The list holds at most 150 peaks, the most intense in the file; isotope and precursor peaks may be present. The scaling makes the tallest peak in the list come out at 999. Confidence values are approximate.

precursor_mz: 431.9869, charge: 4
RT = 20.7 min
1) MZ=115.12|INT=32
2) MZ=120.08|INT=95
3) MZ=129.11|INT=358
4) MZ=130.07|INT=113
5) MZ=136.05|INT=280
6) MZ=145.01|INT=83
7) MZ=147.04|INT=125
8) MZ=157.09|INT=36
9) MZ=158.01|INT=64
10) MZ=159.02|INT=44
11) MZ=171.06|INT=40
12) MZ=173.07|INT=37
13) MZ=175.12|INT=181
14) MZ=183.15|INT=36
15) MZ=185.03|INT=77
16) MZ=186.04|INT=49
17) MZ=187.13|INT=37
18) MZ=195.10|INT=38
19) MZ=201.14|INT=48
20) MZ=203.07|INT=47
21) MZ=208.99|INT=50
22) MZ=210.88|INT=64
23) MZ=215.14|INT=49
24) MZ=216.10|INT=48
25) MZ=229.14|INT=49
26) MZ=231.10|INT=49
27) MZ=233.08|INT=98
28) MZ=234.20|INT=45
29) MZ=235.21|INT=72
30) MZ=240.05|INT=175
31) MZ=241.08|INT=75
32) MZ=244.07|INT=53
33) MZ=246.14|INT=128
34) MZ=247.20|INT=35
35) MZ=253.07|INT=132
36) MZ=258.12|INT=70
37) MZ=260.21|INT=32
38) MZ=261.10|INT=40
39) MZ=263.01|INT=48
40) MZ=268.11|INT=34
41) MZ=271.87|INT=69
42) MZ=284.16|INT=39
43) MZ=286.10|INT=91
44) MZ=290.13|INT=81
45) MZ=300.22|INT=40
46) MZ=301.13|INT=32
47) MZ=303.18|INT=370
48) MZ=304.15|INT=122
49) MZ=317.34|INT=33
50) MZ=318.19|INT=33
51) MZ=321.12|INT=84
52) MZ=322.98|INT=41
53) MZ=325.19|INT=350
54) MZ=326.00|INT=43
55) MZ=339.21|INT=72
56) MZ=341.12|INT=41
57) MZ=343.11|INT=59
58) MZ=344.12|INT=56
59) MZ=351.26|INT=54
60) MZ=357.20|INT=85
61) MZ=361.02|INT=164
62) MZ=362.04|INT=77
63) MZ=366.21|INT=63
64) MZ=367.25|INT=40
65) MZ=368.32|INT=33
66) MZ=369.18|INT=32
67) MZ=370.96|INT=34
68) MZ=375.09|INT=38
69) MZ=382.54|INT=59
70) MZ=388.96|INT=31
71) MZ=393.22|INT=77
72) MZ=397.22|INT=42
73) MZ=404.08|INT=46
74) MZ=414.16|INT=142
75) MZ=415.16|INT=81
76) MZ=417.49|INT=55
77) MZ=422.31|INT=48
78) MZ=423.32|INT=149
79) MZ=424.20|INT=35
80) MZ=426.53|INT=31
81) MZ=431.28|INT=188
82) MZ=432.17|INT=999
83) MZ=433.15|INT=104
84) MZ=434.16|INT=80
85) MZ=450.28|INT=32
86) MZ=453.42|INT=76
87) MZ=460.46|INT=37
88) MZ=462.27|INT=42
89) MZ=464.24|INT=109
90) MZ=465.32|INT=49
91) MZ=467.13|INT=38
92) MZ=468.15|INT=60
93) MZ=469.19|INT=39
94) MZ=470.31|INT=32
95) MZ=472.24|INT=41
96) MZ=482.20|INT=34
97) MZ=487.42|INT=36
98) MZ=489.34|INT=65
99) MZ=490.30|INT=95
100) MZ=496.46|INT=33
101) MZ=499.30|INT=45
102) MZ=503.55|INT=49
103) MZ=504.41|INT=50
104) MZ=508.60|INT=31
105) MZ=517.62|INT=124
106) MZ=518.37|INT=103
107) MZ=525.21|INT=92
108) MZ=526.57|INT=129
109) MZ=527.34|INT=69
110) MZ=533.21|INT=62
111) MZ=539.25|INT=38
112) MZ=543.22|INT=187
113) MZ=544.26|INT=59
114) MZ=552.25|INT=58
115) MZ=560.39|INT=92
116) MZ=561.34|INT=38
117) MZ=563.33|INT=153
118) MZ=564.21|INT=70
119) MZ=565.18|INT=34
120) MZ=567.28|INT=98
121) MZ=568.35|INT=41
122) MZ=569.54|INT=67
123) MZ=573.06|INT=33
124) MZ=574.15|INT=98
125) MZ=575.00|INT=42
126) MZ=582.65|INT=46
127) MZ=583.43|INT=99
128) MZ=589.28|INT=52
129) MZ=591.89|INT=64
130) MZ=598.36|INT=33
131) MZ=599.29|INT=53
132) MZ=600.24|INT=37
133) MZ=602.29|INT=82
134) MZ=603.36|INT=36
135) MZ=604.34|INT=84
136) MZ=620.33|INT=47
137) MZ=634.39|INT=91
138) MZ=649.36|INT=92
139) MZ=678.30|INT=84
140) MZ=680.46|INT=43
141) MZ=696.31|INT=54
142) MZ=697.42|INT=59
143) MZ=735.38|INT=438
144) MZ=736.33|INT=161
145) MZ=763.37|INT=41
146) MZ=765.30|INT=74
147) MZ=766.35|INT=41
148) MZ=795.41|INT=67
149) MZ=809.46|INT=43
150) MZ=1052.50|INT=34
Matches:
* Q[+0.9840]KVEPLRAELQEGAR | 95%
Chemical formula: C73H125N23O25
Share of listed intensity explained: 13%
Observed mass: 1723.918 Da
What each peak is:
175.12 → y_1+
240.05 → b_2-H2O+
246.14 → y_2+
258.12 → b_2+
303.18 → y_3+
357.20 → b_3+
414.16 → y_11+++
462.27 → b_8++
560.39 → y_5+
561.34 → y_5+ isotope
583.43 → b_10++ or b_5+
620.33 → y_11++
696.31 → b_6+
1052.50 → b_9+

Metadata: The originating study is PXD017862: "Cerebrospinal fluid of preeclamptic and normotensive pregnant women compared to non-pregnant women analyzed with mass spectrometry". Origin (species): Homo sapiens. The study asks whether pregnancy-related proteins in cerebrospinal fluid are associated with preeclampsia. CSF collected at spinal anesthesia from preeclamptic women, normotensive pregnant women and non-pregnant women was compared by label-free proteomics. Sample details: material: cerebrospinal fluid; clinical group: non-pregnant. Peptides were produced with trypsin as the protease. Note that the data were acquired on Orbitrap Fusion Lumos with HCD fragmentation. Fragment masses are of low resolution, good to about 0.5 m/z.